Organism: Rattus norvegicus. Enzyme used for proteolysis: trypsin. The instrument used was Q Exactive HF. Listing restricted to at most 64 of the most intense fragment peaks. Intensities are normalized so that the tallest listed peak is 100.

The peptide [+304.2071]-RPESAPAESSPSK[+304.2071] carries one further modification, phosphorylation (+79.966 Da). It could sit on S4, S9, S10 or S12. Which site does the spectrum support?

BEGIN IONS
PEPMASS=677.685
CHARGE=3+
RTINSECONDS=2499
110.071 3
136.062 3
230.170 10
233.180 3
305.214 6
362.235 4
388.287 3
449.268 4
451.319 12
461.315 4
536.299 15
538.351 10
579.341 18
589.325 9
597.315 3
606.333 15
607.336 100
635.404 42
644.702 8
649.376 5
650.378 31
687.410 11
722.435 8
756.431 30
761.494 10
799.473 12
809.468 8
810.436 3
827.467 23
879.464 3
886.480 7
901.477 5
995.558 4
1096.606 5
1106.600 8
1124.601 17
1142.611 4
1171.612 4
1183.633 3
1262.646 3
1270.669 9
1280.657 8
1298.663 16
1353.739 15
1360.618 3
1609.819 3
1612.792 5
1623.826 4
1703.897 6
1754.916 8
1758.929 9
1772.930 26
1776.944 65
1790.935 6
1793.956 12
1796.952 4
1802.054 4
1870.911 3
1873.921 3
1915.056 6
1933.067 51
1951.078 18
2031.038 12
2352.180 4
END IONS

The modification sits at S4, so the peptide is [+304.2071]-RPES[+79.9663]APAESSPSK[+304.2071]. What is seen for y9++ at 589.325, y5+ at 809.468 and y8+ at 1106.600 fits S4 and does not fit S9. ion(s): y9++ at 589.325, y5+ at 809.468 and y8+ at 1106.600 | fits: S4 | does not fit: S10. The site that agrees with y2+ at 538.351, y9++ at 589.325 and y3+ at 635.404 is S4 and not S12.

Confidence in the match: very strong, 99%
Interpreted peaks: intact tag = 305.214; y1+ = 451.319; b1+ = 461.315; y2+ = 538.351; y9++ = 589.325; y3+ = 635.404; b3+ = 687.410; y4+ = 722.435; b4-H3PO4+ = 756.431; y5+ = 809.468; b5-H3PO4+ = 827.467; b7-H3PO4+ = 995.558; y8+ = 1106.600; b8-H3PO4+ = 1124.601; b10-H3PO4+ = 1298.663; p+ = 2031.038